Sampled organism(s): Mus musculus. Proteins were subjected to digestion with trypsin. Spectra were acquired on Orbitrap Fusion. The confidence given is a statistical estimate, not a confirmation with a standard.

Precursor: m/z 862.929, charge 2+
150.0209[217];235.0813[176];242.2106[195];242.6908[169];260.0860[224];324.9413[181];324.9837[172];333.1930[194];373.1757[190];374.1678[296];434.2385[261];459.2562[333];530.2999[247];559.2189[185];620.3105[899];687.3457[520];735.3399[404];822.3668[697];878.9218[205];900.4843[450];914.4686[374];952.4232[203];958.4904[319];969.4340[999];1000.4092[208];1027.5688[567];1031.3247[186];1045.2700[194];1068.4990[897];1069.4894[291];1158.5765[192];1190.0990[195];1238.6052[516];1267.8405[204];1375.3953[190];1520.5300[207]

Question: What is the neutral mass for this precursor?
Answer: From (m/z − 1.00728) × 2 we get 1723.843 Da.

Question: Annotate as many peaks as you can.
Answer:
| m/z | ion |
|---|---|
| 333.1930 | y2 +WK |
| 434.2385 | y3 +T |
| 620.3105 | y5 +GE |
| 735.3399 | y6 +N[Deamidated] |
| 822.3668 | y7 +S |
| 969.4340 | y8 +F |
| 1068.4990 | y9 +V |
| 1238.6052 | y11 +GI |
| 374.1678 | b4 |
| 952.4232 | y8-NH3 |
| 260.0860 | int(SN[Deamidated]G) |

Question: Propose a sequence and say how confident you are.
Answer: TSQGLGIVFSN[Deamidated]GETWK
ID confidence: 0.98

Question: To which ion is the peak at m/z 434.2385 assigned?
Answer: m/z 434.2385: y3, the last 3 residues (TWK), charge 1+.

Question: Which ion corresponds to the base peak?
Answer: m/z 969.4340 represents y8, namely the last 8 residues (FSNGETWK), charge 1+.

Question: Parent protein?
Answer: Cytochrome P450 2C70 (Cyp2c70, Q91W64), residues 106 to 121.